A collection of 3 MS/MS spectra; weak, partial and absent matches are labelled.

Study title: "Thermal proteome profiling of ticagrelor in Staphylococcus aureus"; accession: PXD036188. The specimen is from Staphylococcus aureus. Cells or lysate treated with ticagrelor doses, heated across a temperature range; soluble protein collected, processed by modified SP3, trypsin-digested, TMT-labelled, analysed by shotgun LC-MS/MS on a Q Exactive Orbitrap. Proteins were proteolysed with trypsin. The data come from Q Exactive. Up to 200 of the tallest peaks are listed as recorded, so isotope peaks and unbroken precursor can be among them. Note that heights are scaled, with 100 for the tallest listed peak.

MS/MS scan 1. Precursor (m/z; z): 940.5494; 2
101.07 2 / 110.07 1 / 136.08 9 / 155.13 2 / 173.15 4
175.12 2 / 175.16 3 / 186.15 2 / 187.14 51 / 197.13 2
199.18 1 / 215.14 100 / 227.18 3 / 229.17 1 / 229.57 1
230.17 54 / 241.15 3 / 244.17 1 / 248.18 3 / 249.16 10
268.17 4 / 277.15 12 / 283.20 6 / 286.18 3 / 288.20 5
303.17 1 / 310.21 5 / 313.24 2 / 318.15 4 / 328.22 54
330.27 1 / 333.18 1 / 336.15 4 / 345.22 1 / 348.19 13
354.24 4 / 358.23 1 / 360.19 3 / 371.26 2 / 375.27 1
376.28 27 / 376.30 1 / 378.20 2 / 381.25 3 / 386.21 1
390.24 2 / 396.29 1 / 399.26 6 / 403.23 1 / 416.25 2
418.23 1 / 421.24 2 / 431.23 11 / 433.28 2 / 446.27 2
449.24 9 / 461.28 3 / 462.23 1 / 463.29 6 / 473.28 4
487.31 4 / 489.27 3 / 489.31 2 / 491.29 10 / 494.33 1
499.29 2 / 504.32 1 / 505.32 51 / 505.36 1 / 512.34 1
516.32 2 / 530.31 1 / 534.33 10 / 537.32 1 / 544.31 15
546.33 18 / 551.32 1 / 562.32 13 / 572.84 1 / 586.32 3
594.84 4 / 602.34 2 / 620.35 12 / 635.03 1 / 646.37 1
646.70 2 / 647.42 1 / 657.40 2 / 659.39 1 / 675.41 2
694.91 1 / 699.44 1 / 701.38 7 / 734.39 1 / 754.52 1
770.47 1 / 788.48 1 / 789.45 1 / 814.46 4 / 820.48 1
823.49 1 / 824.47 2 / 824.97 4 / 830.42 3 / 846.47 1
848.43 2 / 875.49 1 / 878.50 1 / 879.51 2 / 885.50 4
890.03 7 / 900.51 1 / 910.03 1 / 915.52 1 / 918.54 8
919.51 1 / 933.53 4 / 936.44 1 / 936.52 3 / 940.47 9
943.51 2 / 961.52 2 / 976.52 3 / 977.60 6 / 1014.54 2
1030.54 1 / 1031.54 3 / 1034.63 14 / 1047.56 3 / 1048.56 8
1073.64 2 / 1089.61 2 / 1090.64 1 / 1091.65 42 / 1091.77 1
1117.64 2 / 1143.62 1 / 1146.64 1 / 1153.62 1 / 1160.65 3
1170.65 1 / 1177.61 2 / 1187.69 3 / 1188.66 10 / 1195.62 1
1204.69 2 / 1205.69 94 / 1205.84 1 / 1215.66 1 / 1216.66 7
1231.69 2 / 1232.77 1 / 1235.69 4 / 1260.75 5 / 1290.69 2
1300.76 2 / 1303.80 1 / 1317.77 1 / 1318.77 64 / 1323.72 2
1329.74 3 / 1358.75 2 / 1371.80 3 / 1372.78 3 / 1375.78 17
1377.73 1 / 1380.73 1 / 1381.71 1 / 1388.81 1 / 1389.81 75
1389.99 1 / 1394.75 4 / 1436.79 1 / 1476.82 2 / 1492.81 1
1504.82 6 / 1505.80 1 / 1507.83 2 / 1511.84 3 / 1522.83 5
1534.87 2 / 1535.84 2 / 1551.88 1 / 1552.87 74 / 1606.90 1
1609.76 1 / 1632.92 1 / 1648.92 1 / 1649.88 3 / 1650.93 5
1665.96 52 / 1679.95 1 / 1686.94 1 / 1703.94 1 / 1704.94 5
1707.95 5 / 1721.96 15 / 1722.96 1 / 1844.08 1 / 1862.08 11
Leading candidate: TLLYAINGGK(tmt)DEK(tmt)
ID confidence: 99%
Calculated mass: 1879.0821 Da | Explained intensity: 75% | Source protein: Formate acetyltransferase (pflB, Q99WZ7) | Organism: Staphylococcus aureus
Explained peaks: b2 = 215.14; y7 = 1205.69; y9 = 1389.81; y10 = 1552.87; y8 = 1318.77; whole tag = 230.17; b3 = 328.22; y11 = 1665.96; a2 = 187.14; y2 = 505.32; y6 = 1091.65; y1 = 376.28; y6^2 = 546.33; b11 = 1375.78; b5-H2O = 544.31; y5 = 1034.63; b5 = 562.32; LYA internal = 348.19; y3 = 620.35; LY internal = 277.15; b4 = 491.29; a5 = 534.33; y7-NH3 = 1188.66; LY-CO internal = 249.16; Y immonium = 136.08; y12^2 = 890.03; b12 = 1504.82; y4 = 977.60; a4 = 463.29; b10 = 1260.75; b3-H2O = 310.21; b4-H2O = 473.28; y7-NH3^2 = 594.84; y2-H2O = 487.31; y11-NH3^2 = 824.97; LLYA internal = 461.28; y9-NH3 = 1372.78; LL internal = 227.18; y7-H2O = 1187.69; y9-H2O = 1371.80; y10-H2O = 1534.87; y8-H2O = 1300.76; y10-NH3 = 1535.84; y3-H2O = 602.34; LLY internal = 390.24; b6 = 675.41; y11-H2O^2 = 824.47; b11-NH3 = 1358.75; a12 = 1476.82; b2-H2O = 197.13; y6-H2O = 1073.64; b6-H2O = 657.40; a6 = 647.42; y6-H2O^2 = 537.32; b7 = 789.45; YAIN internal = 462.23; LL-CO internal = 199.18; b8 = 846.47; y11-NH3 = 1648.92; GK(tmt)D internal = 530.31

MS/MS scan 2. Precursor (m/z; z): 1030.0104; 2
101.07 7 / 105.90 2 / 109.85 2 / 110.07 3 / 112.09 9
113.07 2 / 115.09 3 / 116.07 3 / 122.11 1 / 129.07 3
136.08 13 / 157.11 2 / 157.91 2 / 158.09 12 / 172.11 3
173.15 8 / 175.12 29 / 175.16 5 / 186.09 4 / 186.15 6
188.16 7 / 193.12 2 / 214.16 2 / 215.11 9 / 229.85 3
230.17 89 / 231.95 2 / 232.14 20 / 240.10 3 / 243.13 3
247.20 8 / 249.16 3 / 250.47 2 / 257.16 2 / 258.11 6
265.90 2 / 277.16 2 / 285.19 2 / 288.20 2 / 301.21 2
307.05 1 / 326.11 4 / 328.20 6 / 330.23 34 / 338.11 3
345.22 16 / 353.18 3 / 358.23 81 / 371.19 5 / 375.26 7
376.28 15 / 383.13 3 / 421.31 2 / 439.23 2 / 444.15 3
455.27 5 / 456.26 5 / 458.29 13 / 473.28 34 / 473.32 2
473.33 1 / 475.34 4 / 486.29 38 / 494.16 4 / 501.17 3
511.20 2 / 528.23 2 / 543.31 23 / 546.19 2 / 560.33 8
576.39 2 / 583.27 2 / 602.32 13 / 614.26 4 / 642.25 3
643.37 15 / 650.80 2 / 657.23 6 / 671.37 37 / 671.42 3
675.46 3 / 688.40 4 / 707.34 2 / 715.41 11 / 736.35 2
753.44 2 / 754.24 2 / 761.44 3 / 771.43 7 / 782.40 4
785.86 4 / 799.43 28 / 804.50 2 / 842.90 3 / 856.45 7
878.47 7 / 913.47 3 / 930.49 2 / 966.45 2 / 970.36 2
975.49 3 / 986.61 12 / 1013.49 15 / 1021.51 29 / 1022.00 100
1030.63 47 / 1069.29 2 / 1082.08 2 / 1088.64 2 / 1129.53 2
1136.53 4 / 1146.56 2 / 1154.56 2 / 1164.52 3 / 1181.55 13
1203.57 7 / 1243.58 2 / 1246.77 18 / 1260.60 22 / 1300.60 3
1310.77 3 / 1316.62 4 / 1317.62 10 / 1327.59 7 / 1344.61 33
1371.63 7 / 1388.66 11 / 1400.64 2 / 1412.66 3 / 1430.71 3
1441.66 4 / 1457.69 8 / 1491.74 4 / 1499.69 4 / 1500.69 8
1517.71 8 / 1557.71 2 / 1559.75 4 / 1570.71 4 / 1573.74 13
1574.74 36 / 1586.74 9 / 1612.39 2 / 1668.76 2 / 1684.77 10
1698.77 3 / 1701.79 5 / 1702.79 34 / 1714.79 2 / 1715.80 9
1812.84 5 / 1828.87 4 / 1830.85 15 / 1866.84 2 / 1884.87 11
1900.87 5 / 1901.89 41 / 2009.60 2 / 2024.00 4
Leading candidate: (tmt)-QQGQQGGNGN(-nh3)YLEQIGR
ID confidence: 45%
Close rivals: (tmt)-QQGQQGGN(-nh3)GNYLEQIGR (25%)
Explained peaks for the first candidate: whole tag = 230.17; b1 = 358.23; b2 = 486.29; b4 = 671.37; a1 = 330.23; y4 = 473.28; b11 = 1344.61; precursor-NH3^2 = 1021.51; y1 = 175.12; b5 = 799.43; b3 = 543.31; y12 = 1260.60; y2 = 232.14; y3 = 345.22; a4 = 643.37; y15 = 1573.74; b10 = 1181.55; y5 = 602.32; a2 = 458.29; Y immonium = 136.08; y1-NH3 = 158.09; y13 = 1388.66; y6 = 715.41; y16-NH3 = 1684.77; R-NH3 immonium = 112.09; b13 = 1586.74; y2-NH3 = 215.11; b12 = 1457.69; b11-NH3 = 1327.59; a5 = 771.43; b6 = 856.45; y13-NH3 = 1371.63; Q immonium = 101.07; y11 = 1203.57; y7 = 878.47; EQ internal = 258.11; y3-NH3 = 328.20; y4-H2O = 455.27; y16 = 1701.79; y4-NH3 = 456.26; LEQ internal = 371.19; b5-NH3 = 782.40; QG internal = 186.09; a11 = 1316.62; GNGN(-nh3) internal = 326.11; y14-NH3 = 1499.69; b10-NH3 = 1164.52; b7 = 913.47; LEQ-H2O internal = 353.18; LE internal = 243.13; EQ-H2O internal = 240.10; YL-CO internal = 249.16; y8 = 975.49; b14 = 1714.79; y1-H2O = 157.11; y10-NH3 = 1129.53; y10 = 1146.56; YL internal = 277.16

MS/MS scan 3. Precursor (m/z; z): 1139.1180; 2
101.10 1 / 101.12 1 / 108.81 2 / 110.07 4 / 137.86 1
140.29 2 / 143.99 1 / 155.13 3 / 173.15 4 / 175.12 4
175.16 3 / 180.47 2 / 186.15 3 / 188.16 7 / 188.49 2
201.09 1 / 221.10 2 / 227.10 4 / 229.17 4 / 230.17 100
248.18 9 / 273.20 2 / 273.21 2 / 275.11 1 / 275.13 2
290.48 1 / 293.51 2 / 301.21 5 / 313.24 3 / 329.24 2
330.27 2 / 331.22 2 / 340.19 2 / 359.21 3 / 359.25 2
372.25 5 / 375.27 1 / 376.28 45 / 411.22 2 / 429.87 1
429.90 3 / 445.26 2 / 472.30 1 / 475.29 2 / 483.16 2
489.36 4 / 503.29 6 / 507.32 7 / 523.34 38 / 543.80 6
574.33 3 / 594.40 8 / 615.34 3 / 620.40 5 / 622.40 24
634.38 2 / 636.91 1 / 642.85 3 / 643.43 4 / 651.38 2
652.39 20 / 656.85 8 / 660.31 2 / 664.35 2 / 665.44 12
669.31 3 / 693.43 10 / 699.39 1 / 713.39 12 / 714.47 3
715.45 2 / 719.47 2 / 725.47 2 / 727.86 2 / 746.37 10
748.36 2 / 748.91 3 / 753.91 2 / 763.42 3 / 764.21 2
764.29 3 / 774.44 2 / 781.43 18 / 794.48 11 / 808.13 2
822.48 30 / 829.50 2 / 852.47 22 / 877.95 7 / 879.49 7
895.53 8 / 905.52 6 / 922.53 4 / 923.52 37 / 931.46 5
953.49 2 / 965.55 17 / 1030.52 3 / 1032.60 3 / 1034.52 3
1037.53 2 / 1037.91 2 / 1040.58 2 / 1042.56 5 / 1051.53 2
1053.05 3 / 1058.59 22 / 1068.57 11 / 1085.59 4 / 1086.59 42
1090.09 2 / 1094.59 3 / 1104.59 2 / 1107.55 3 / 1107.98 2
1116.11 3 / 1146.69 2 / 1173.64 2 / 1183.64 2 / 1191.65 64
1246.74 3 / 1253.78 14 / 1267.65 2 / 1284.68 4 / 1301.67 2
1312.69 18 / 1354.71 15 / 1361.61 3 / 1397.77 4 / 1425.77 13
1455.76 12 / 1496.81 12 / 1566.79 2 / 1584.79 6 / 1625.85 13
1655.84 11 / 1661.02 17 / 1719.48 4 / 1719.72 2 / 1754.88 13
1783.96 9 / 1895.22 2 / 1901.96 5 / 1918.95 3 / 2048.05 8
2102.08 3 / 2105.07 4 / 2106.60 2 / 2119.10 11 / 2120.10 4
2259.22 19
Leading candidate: (tmt)-AAMAGDGQVTLGQQ(deam)VIMK(tmt)
ID confidence: 30%
Close rivals: (tmt)-AAMAGDGQVTLGQ(deam)QVIMK(tmt) (30%); (tmt)-AAMAGDGQVTLGQQVIMK(tmt) isolated at M+1 (10%)
Explained peaks for the first candidate: whole tag = 230.17; y1 = 376.28; y14^2 = 852.47; b6 = 746.37; y2 = 507.32; b3 = 503.29; b2 = 372.25; y3 = 620.40; b8 = 931.46; b17 = 1901.96; b1 = 301.21; b4 = 574.33; b9 = 1030.52; y8 = 1146.69; y4 = 719.47; y1-NH3 = 359.25; y16^2 = 953.49; a1 = 273.21; b12 = 1301.67; a3 = 475.29